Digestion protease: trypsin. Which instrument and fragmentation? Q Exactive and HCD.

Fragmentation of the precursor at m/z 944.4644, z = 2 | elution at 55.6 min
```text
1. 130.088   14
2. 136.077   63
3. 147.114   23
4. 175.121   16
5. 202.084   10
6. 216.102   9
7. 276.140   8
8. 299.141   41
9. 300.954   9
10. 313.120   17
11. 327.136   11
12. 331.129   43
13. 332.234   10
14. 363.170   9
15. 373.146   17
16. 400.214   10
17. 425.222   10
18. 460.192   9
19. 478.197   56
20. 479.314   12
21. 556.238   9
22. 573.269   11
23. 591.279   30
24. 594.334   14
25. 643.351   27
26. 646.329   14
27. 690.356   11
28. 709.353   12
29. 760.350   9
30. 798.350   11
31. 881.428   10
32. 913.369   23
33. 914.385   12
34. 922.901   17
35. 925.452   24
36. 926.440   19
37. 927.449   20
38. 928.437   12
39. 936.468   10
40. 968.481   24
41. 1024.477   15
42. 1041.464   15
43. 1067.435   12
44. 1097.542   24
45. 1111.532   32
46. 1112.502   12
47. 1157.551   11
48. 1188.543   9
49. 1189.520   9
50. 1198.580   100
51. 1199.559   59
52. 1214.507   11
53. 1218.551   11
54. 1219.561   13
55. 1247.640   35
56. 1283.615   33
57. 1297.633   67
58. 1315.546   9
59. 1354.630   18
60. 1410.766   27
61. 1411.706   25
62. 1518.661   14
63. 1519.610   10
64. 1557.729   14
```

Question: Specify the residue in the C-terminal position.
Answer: It is lysine (K).

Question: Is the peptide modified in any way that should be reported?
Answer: No, none.

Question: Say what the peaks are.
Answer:
m/z 147.114: y1
m/z 332.234: y3
m/z 594.334: y5
m/z 709.353: y6
m/z 1024.477: y9
m/z 1111.532: y10
m/z 1198.580: y11
m/z 1297.633: y12
m/z 331.129: b3
m/z 478.197: b4
m/z 591.279: b5
m/z 690.356: b6
m/z 130.088: y1-NH3
m/z 313.120: b3-H2O
m/z 460.192: b4-H2O
m/z 573.269: b5-H2O
m/z 760.350: b7-NH3
m/z 363.170: int SQF

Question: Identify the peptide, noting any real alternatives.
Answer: DSQFLVSSVTDDDFGKK (secure, 99%)